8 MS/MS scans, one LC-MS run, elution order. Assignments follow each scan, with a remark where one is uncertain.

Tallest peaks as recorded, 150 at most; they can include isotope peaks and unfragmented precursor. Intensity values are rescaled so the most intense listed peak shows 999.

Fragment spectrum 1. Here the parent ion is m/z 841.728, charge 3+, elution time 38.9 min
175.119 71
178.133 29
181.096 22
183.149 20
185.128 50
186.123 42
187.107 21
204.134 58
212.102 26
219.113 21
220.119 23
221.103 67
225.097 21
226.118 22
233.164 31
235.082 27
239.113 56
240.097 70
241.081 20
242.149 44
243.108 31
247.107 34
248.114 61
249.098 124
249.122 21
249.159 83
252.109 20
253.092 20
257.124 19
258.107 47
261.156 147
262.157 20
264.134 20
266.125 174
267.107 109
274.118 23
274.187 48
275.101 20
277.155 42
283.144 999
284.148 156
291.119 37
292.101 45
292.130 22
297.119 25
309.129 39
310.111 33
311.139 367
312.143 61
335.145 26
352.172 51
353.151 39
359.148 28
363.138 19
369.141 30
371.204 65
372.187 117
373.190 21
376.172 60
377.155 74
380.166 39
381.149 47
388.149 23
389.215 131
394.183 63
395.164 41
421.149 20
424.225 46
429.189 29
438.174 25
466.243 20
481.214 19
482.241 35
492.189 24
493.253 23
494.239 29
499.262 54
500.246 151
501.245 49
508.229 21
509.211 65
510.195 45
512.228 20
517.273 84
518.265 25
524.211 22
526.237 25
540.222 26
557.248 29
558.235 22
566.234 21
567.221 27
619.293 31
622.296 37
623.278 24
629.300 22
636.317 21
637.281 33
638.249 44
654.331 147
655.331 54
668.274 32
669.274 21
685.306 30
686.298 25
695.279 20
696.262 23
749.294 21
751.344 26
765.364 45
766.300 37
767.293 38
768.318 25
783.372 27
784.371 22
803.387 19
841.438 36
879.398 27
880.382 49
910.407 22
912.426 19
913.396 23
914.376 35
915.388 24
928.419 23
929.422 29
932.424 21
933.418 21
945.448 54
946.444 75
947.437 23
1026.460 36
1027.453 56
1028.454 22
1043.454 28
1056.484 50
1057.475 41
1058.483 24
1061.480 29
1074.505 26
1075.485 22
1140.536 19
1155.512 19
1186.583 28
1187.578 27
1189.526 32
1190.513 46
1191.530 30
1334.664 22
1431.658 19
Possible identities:
1. FYLAGNHEQ[Deamidated]EFLQYQHQQGGK (0.40)
2. FYLAGNHEQEFLQYQ[Deamidated]HQQGGK (0.35)
3. FYLAGN[Deamidated]HEQEFLQYQHQQGGK (0.15)
4. FYLAGNHEQEFLQ[Deamidated]YQHQQGGK (0.10)
The fragments leave the site open.
Peak assignments (top candidate):
internal LA 185.128
y2-18 186.123
y2-17 187.107
y2 204.134
internal HE-28 239.113
internal LQ 242.149
internal AGN 243.108
internal HE-18 249.098
internal YL-28 249.159
internal NH 252.109
internal QQ 257.124
y3 261.156
y3 M+1 262.157
internal QY-28 264.134
internal QH 266.125
internal HE 267.107
internal YL 277.155
a2 283.144
a2 M+1 284.148
internal QY 292.130
internal GNH 309.129
b2 311.139
b2 M+1 312.143
y4-18 371.204
y4-17 372.187
y4-17 M+1 373.190
internal AGNH 380.166
internal NHE 381.149
y4 389.215
internal QHQ 394.183
b3 424.225
internal YQH 429.189
internal GNHE 438.174
y5-17 500.246
y5-17 M+1 501.245
internal NHEQ[Deamidated] 510.195
y5 517.273
internal QYQH 557.248
y6 654.331
y6 M+1 655.331
y7-17 765.364
b7 803.387
y8-17 928.419
y15^2+ 929.422
b8 932.424
y8 945.448
b9-18 1043.454
y9-17 1056.484
b9 1061.480
y10 1186.583
y10 M+1 1187.578
b10 1190.513

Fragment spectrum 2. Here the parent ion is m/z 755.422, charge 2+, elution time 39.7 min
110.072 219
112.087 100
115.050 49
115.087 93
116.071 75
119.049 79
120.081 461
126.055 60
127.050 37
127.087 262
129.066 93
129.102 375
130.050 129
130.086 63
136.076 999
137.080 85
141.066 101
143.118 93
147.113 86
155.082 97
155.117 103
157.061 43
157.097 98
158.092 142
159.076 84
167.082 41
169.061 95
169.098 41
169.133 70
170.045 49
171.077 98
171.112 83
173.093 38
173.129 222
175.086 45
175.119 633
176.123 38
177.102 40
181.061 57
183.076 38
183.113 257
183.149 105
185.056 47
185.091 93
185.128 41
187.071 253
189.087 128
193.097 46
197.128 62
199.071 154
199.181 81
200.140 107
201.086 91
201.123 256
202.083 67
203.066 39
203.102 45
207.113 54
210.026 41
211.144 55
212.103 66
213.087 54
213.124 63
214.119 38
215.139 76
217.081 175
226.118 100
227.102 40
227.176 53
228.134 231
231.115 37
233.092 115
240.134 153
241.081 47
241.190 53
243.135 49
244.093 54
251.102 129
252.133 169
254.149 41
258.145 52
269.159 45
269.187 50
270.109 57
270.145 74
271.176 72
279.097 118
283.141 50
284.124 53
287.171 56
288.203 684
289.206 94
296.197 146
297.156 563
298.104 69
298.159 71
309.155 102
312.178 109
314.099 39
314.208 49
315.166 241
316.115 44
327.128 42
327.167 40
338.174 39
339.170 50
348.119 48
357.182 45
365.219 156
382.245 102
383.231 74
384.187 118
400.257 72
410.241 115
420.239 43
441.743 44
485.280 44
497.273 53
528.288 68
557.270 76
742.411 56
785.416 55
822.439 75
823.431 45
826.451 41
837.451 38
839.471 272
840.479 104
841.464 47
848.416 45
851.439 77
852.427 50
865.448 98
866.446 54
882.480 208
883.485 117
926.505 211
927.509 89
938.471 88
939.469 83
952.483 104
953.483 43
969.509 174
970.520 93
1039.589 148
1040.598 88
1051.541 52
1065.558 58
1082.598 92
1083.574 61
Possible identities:
1. GGLSIISPPEK[Carbamidomethyl]QAR (0.60)
2. GGLSIISPPE[Carbamidomethyl]KQAR (0.15)
The fragments leave the site open.
Peak assignments (top candidate):
imm R-17 112.087
b2 115.050
y1-17 158.092
y1 175.119
y1 M+1 176.123
a3 200.140
b3 228.134
internal GLS-18 240.134
internal GLS 258.145
a4 287.171
internal LSI-18 296.197
b4-18 297.156
b4-18 M+1 298.159
internal LSI 314.208
b4 315.166
b5-18 410.241
y7^2+ 441.743
y7-17 865.448
y7-17 M+1 866.446
y7 882.480
y7 M+1 883.485
y8-17 952.483
y8-17 M+1 953.483
y8 969.509
y8 M+1 970.520
y9-17 1065.558
y9 1082.598

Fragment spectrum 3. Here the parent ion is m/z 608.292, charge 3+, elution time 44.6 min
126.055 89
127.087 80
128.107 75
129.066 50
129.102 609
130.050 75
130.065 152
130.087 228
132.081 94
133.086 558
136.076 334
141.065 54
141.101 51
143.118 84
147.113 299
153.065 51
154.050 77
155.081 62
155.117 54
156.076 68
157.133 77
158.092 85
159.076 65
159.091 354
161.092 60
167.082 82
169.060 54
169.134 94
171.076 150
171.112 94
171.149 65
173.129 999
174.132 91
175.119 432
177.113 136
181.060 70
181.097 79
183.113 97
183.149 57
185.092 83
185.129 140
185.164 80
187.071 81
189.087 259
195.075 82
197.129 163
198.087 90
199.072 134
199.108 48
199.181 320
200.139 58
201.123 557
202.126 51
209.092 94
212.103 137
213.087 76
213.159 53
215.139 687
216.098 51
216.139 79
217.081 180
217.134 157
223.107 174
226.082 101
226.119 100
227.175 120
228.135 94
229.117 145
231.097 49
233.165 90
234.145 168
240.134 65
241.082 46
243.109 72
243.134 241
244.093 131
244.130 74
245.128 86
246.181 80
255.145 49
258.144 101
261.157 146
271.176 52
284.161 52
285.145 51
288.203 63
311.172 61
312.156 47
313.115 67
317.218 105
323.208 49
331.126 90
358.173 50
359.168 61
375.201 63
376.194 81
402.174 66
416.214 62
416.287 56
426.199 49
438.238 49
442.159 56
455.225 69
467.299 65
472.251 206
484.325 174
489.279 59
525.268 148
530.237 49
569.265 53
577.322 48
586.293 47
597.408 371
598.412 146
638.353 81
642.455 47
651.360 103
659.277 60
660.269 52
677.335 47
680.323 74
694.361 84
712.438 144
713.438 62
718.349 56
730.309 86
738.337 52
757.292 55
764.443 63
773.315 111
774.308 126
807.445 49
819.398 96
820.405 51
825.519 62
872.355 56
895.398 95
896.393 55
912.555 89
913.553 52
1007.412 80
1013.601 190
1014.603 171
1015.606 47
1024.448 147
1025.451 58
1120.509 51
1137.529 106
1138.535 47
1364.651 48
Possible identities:
1. IESEGGLIETWNPNNK, carrying a sodium ion in place of a proton (+21.982 Da) at an undetermined site (0.40)
Peak assignments:
y1-18 129.102
y1-17 130.087
y1 147.113
imm W 159.091
a2 215.139
b2 243.134
y2-17 244.130
y2 261.157
b3-18 312.156
y3-17 358.173
y3 375.201
y4-17 455.225
y4 472.251
y9^2+ 569.265
y5 586.293
y8-17 1007.412
y8 1024.448
y8 M+1 1025.451
y9-17 1120.509
y9 1137.529
y9 M+1 1138.535
y12 1364.651

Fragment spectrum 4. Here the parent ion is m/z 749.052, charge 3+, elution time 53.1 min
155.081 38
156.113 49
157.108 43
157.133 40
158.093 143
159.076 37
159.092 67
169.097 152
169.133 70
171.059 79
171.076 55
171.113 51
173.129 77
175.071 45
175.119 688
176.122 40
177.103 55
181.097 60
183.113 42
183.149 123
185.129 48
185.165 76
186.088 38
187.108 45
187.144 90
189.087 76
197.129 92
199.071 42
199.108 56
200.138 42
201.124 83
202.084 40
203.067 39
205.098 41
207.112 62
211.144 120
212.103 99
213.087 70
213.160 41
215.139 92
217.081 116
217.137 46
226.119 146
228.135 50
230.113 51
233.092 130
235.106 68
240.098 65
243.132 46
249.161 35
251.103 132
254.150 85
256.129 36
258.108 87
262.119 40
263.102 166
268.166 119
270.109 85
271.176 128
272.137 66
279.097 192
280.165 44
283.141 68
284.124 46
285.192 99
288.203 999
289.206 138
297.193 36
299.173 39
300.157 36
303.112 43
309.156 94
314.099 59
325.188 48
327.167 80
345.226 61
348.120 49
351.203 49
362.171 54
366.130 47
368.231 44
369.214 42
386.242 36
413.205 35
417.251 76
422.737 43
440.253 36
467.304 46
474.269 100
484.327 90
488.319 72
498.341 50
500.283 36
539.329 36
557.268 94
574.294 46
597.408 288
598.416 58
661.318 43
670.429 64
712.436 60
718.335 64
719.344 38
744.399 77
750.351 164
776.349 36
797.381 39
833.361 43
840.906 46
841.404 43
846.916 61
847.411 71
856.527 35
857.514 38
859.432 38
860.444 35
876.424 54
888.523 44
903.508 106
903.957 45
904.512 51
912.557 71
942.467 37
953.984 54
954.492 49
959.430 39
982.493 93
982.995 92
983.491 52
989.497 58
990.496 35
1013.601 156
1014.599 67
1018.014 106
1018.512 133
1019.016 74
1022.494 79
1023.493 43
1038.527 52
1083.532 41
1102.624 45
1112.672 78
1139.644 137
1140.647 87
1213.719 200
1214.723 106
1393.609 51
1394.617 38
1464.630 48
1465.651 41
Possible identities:
1. LPAGTIVYLVNRDDEDE[Carbamidomethyl]LR (0.35)
2. LPAGTIVYLVNRDD[Carbamidomethyl]EDELR (0.15)
3. LPAGTIVYLVNRDDE[Carbamidomethyl]DELR (0.15)
4. LPAGTIVYLVNRDDED[Carbamidomethyl]ELR (0.10)
The fragments leave the site open.
Peak assignments (top candidate):
y1-18 157.108
y1-17 158.093
y1 175.119
y1 M+1 176.122
a2 183.149
b2 211.144
internal AGT-18 212.103
internal PAG 226.119
internal AGT 230.113
y2-17 271.176
y2 288.203
y2 M+1 289.206
internal PAGT 327.167
b5 440.253
y3 474.269
y5 718.335
y5 M+1 719.344
y12^2+ 797.381
y6 833.361
y13^2+ 846.916
y13^2+ M+1 847.411
y15^2+ 953.984
y15^2+ M+1 954.492
y16^2+ 982.493
y16^2+ M+1 982.995
y16^2+ M+2 983.491
y17^2+ 1018.014
y17^2+ M+1 1018.512
y17^2+ M+2 1019.016

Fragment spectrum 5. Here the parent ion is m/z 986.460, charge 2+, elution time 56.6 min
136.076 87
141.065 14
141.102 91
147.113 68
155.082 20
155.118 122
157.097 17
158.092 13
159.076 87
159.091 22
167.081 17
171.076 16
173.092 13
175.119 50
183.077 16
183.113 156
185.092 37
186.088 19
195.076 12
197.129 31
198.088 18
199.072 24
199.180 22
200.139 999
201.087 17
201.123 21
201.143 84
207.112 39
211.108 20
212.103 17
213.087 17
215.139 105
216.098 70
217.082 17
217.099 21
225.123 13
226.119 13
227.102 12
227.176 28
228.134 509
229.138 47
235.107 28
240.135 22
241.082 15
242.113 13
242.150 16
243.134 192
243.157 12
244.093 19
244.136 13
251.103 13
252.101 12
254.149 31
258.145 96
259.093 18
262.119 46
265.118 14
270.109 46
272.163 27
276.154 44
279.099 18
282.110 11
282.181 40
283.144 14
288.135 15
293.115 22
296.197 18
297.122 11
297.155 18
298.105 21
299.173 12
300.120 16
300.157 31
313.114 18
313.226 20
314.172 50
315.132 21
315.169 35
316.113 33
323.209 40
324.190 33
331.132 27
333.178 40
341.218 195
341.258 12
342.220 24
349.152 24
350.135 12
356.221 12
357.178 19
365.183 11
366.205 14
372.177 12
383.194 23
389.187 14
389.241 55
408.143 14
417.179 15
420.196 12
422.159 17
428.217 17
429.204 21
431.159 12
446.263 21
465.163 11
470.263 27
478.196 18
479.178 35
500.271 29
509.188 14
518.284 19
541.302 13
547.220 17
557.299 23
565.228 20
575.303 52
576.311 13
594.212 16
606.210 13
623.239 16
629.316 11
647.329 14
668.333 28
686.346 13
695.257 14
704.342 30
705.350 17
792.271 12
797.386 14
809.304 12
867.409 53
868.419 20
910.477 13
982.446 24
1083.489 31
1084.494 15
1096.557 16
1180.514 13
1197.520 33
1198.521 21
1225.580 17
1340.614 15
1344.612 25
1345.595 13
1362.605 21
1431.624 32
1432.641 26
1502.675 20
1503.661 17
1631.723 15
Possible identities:
1. NILEASFNTDYEE[Carbamidomethyl]IEK (0.40)
2. NILEASFNTDYE[Carbamidomethyl]EIEK (0.25)
3. NILEASFNTDYEEIE[Carbamidomethyl]K (0.05)
The fragments leave the site open.
Peak assignments (top candidate):
imm Y 136.076
internal AS-18 141.065
y1 147.113
internal AS 159.076
internal EA-28 173.092
internal EA-18 183.077
internal NT-18 198.088
internal TD-18 199.072
internal IL-28 199.180
a2 200.139
internal EA 201.087
a2 M+1 201.143
internal SF-28 207.112
b2-17 211.108
internal LE-28 215.139
internal NT 216.098
internal TD 217.082
internal SF-18 217.099
internal LE-18 225.123
internal IL 227.176
b2 228.134
b2 M+1 229.138
internal SF 235.107
internal LE 243.134
internal LE M+1 244.136
internal DY-28 251.103
y2-18 258.145
internal FN 262.119
internal YE-28 265.118
internal E[Carbamidomethyl]I-28 272.163
y2 276.154
internal DY 279.099
internal YE 293.115
internal EE[Carbamidomethyl]-18 298.105
internal E[Carbamidomethyl]I 300.157
a3 313.226
internal LEA 314.172
internal EE[Carbamidomethyl] 316.113
b3-18 323.209
b3-17 324.190
b3 341.218
b3 M+1 342.220
internal SFN 349.152
internal ILE 356.221
y3 389.241
internal DYE 408.143
b4 470.263
internal FNTD 478.196
internal YEE[Carbamidomethyl] 479.178
internal TDYE 509.188
b5 541.302
y4-18 557.299
y4 575.303
y4 M+1 576.311
y5-18 686.346
y5 704.342
y5 M+1 705.350
y6 867.409
y6 M+1 868.419
y7 982.446
y8 1083.489
y8 M+1 1084.494
y9-17 1180.514
y9 1197.520
y9 M+1 1198.521
y10 1344.612
y11 1431.624
y12 1502.675
y13 1631.723

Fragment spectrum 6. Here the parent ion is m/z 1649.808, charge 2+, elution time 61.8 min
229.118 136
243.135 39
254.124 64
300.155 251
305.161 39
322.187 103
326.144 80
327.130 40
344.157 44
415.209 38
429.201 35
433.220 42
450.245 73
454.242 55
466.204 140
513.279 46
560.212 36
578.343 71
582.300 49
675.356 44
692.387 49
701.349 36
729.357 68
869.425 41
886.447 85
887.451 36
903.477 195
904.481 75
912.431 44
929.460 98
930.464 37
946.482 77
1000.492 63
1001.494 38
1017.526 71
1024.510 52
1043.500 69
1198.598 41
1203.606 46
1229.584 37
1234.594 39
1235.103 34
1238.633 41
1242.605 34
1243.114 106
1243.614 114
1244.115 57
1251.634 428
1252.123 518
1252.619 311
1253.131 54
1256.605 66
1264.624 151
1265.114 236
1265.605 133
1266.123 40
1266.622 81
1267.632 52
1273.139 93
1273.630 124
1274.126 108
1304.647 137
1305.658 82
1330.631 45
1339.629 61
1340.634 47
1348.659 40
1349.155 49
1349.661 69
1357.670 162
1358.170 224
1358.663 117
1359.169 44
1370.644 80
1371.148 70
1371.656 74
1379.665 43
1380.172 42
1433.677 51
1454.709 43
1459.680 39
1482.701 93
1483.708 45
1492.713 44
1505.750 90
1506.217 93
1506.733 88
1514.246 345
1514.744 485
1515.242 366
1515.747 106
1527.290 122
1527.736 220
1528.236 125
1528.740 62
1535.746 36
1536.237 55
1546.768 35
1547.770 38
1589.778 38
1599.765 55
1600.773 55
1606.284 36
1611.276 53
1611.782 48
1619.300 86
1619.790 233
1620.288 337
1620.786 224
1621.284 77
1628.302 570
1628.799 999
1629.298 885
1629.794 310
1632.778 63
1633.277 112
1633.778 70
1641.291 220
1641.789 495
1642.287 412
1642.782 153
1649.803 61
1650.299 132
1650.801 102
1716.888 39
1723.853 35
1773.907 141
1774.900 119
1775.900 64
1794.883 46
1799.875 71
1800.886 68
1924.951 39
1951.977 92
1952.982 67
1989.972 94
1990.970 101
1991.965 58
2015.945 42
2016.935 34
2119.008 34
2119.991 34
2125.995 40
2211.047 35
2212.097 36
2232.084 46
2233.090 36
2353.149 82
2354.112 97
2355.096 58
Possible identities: no confident match

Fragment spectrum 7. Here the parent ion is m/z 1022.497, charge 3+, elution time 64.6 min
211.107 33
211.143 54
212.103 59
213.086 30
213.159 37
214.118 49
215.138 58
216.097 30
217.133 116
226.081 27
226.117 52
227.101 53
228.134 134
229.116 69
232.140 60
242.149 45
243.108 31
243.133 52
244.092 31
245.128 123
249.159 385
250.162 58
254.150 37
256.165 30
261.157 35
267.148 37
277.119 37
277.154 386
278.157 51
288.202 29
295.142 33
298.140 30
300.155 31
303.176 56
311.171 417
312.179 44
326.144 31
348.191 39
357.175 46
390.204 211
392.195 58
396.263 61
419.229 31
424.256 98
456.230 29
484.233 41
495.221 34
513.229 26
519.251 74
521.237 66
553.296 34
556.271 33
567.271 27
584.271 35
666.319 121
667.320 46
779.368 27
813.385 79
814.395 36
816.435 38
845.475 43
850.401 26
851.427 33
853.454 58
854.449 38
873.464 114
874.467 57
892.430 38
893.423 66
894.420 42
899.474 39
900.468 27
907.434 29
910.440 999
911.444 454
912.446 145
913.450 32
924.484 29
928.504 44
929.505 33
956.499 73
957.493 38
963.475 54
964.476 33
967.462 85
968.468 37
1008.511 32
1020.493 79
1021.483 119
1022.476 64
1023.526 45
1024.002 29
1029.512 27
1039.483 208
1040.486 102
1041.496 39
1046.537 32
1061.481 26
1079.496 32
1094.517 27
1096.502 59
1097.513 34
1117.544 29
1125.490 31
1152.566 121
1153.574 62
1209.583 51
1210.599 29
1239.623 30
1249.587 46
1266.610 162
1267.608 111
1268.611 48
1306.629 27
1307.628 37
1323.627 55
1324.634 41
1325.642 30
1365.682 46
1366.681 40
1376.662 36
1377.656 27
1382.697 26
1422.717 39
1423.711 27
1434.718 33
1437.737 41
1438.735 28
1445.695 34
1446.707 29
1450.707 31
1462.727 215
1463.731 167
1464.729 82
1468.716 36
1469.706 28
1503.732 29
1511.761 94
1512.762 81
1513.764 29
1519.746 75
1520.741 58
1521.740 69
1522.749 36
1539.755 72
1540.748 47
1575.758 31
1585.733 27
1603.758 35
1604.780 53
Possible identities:
1. LYIAAFH[Carbamidomethyl]M[Oxidation]PPSSGSAPVNLEPFFESAGR (0.65)
Peak assignments:
internal VN 214.118
internal LE-28 215.138
internal GSA 216.097
internal PF-28 217.133
internal EP 227.101
internal NL 228.134
y2 232.140
internal LE 243.133
internal PF 245.128
a2 249.159
a2 M+1 250.162
internal IAA 256.165
internal FF-28 267.148
internal FE 277.119
b2 277.154
b2 M+1 278.157
internal FF 295.142
y3 303.176
internal PVN 311.171
internal YIA 348.191
internal NLE 357.175
y4 390.204
internal PFF 392.195
internal YIAA 419.229
internal PVNL 424.256
internal AAFH[Carbamidomethyl] 484.233
internal PPSSGS 513.229
y5 519.251
internal EPFF 521.237
internal PVNLE 553.296
y6 666.319
y6 M+1 667.320
y7 813.385
y7 M+1 814.395
b7 873.464
b7 M+1 874.467
y8-18 892.430
y8-17 893.423
y8-17 M+1 894.420
y8 910.440
y8 M+1 911.444
y8 M+2 912.446
y8 M+3 913.450
b8-64 956.499
b8-64 M+1 957.493
b8 1020.493
y9 1039.483
y9 M+1 1040.486
y9 M+2 1041.496
b9 1117.544
y10 1152.566
y10 M+1 1153.574
y11-17 1249.587
y11 1266.610
y11 M+1 1267.608
y11 M+2 1268.611
y12 1365.682
y12 M+1 1366.681
b13 1445.695
b13 M+1 1446.707
y13 1462.727
y13 M+1 1463.731
y13 M+2 1464.729
b14-64 1468.716
b15-64 1539.755
b15-64 M+1 1540.748
a15 1575.758
b15-18 1585.733
b15 1603.758

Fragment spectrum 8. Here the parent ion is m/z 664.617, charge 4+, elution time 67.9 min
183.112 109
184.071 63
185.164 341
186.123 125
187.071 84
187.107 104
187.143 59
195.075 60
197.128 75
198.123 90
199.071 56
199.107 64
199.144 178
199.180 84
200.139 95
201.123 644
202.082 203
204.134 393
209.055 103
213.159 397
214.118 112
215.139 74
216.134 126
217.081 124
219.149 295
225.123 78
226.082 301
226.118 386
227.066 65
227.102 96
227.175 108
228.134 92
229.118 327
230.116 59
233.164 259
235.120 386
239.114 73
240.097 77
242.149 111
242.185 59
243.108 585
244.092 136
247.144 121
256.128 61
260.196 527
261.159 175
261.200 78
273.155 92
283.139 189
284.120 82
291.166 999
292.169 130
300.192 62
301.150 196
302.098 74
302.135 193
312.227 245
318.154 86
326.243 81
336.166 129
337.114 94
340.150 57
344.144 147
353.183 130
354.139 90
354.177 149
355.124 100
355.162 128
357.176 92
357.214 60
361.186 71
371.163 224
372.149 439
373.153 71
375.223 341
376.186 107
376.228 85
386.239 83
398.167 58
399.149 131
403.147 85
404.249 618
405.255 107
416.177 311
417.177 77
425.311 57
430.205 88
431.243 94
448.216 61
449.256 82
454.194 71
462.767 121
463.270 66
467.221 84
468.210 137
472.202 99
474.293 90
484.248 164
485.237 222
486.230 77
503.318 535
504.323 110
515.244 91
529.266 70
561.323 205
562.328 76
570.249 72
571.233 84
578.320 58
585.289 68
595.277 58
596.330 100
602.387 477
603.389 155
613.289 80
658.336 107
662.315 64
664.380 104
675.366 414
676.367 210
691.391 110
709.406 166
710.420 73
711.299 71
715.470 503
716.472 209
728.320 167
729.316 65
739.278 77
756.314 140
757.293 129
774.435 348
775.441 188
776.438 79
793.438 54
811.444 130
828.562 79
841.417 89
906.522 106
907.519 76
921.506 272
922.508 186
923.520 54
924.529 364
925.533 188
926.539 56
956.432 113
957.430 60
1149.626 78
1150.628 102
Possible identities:
1. SKPHTIFLPQ[Deamidated]QTDADFILVVLSGK (0.35)
2. SKPHTIFLPQQTDADFILVVLSGK at M+1 (0.30)
3. SKPHTIFLPQQ[Deamidated]TDADFILVVLSGK (0.25)
Peak assignments (top candidate):
y2-18 186.123
y2-17 187.107
b2-18 198.123
b2-17 199.107
y2 204.134
b2 216.134
y3-18 273.155
y3 291.166
y3 M+1 292.169
internal VLS 300.192
internal DAD 302.098
internal LVV 312.227
internal PHT-18 318.154
internal ILV 326.243
internal PHT 336.166
internal PQ[Deamidated]Q 355.162
internal VLSG 357.214
internal DFI 376.186
y4-18 386.239
internal TDAD 403.147
y4 404.249
y4 M+1 405.255
internal QTDA 416.177
internal QTDA M+1 417.177
internal ILVV 425.311
b8^2+ 462.767
b8^2+ M+1 463.270
y5 503.318
y5 M+1 504.323
internal PQ[Deamidated]QTD 571.233
y6 602.387
y6 M+1 603.389
internal PHTIFL 709.406
y7 715.470
y7 M+1 716.472
b7-18 793.438
b7 811.444
b8-18 906.522
b8-18 M+1 907.519
b8 924.529
b8 M+1 925.533
b8 M+2 926.539
b10 1150.628

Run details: Peptides were generated by digestion with trypsin. Fragmentation mode: HCD.